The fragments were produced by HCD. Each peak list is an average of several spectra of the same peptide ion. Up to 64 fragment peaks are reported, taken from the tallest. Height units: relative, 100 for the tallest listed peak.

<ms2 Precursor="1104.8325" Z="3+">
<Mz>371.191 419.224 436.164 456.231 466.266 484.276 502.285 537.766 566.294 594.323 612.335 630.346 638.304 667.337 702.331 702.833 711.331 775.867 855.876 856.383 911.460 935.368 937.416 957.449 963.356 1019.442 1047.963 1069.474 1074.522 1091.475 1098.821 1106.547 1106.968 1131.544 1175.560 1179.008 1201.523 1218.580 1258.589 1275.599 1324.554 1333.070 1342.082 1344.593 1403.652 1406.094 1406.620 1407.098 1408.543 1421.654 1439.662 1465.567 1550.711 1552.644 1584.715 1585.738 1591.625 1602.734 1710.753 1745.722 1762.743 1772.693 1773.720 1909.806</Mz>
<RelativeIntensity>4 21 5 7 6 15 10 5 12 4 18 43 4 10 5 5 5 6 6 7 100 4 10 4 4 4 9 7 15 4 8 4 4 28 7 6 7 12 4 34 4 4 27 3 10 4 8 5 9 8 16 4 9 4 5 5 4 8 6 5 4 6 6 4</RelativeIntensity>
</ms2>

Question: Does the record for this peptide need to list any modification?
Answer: Yes, this peptide has carbamidomethylation on C15.

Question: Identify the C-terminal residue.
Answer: Lysine, written K.

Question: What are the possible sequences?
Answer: TISSLQPDDFATYYC(cam)FQGSGYPFTFGGGTK
Conf.: near certain, 99%

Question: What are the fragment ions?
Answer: 911.46 = y9, 630.35 = b6, 1275.60 = y13, 1131.54 = y11, 1342.08 = y24^2+, 419.22 = y5, 612.34 = b6-H2O, 1439.66 = b13, 1074.52 = y10, 484.28 = b5-H2O, 1218.58 = y12, 566.29 = y6, 1403.65 = y14, 502.29 = b5, 667.34 = y7, 937.42 = y17^2+, 1550.71 = y15, 1602.73 = b14, 1421.65 = b13-H2O, 1098.82 = prec-H2O^3+, 1175.56 = b11, 856.38 = y16^2+ isotope, 1069.47 = y19^2+, 456.23 = y9^2+, 775.87 = y15^2+, 1710.75 = y16, 855.88 = y16^2+, 436.16 = int C(cam)FQ, 702.83 = y14^2+ isotope, 1584.72 = b14-H2O, 1585.74 = b14-H2O isotope, 537.77 = y10^2+, 1745.72 = b15-NH3, 702.33 = y14^2+, 1333.07 = y24-H2O^2+, 1762.74 = b15, 957.45 = b9, 1258.59 = b12-H2O, 371.19 = b4-H2O, 638.30 = y13^2+, 1406.09 = y25^2+, 1909.81 = b16

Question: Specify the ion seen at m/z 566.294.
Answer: The m/z 566.294 peak is y6, meaning the last 6 residues (FGGGTK), charge 1+.